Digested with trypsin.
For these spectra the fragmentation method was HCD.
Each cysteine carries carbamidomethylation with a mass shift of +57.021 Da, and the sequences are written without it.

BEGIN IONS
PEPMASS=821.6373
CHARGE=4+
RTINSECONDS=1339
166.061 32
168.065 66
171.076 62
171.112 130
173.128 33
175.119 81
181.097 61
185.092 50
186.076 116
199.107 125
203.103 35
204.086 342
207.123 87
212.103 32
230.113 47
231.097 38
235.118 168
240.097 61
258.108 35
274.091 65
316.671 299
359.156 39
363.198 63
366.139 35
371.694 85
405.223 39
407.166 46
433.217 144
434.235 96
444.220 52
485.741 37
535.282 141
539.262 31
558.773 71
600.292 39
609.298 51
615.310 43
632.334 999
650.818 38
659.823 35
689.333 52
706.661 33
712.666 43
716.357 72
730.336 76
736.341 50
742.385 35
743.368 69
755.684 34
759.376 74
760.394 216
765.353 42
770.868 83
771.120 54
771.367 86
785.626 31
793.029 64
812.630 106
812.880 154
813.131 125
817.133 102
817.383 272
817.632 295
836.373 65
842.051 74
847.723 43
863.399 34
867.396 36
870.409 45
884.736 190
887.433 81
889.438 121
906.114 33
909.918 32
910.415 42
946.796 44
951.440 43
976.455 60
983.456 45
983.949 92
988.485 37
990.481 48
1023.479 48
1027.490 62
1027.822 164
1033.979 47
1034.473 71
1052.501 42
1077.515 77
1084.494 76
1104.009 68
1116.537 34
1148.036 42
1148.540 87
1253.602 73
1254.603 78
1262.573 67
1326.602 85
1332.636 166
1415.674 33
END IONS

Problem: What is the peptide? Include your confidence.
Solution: PTPHPTGAQTQTTFTTHM[+15.9949]PSASTEQPTATSR (fairly confident); else PTPHPTGAQTQTTFTTH[+15.9949]MPSASTEQPTATSR (doubtful)
The site of the modification is ambiguous.

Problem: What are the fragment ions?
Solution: [(175.119, "y1 +R"), (363.198, "y3 +TS"), (434.235, "y4 +A"), (535.282, "y5 +T"), (632.334, "y6 +P"), (316.671, "y6 2+"), (760.394, "y7 +Q"), (889.438, "y8 +E"), (990.481, "y9 +T"), (1077.515, "y10 +S"), (539.262, "y10 2+"), (1148.540, "y11 +A"), (1332.636, "y13 +PS"), (909.918, "y17 2+"), (983.456, "y18 2+ +F"), (1033.979, "y19 2+ +T"), (1084.494, "y20 2+ +T"), (199.107, "b2 +PT"), (433.217, "b4 +PH"), (759.376, "b8"), (887.433, "b9 +Q"), (444.220, "b9 2+"), (988.485, "b10 +T"), (1116.537, "b11 +Q"), (558.773, "b11 2+"), (609.298, "b12 2+ +T"), (659.823, "b13 2+ +T"), (976.455, "b18 2+"), (712.666, "b20 3+ +PS"), (1104.009, "b21 2+ +A"), (736.341, "b21 3+"), (765.353, "b22 3+ +S"), (1262.573, "b24 2+ +TE"), (842.051, "b24 3+"), (1326.602, "b25 2+ +Q"), (884.736, "b25 3+"), (615.310, "y6-NH3"), (742.385, "y7-H2O"), (743.368, "y7-NH3"), (371.694, "y7-H2O 2+"), (1415.674, "y14-CH4SO"), (1052.501, "y20-CH4SO 2+"), (181.097, "b2-H2O"), (870.409, "b9-NH3"), (485.741, "b10-H2O 2+"), (600.292, "b12-H2O 2+"), (650.818, "b13-H2O 2+"), (171.112, "a2"), (405.223, "a4"), (817.133, "precursor-H2O 4+"), (817.383, "precursor-NH3 4+"), (185.092, "int(PS)"), (203.103, "int(TT)"), (207.123, "int(PH-CO)"), (212.103, "int(QT-H2O)"), (230.113, "int(QT)"), (231.097, "int(TE)"), (235.118, "int(PH)"), (240.097, "int(EQ-H2O)"), (258.108, "int(EQ)"), (359.156, "int(TEQ)"), (817.632, "precursor-NH3 4+ iso1"), (910.415, "y17 2+ iso1"), (983.949, "y18 2+ iso1"), (1034.473, "y19 2+ iso1")]

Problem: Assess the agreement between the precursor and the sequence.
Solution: Expected m/z 821.6376; deviation -0.3 ppm.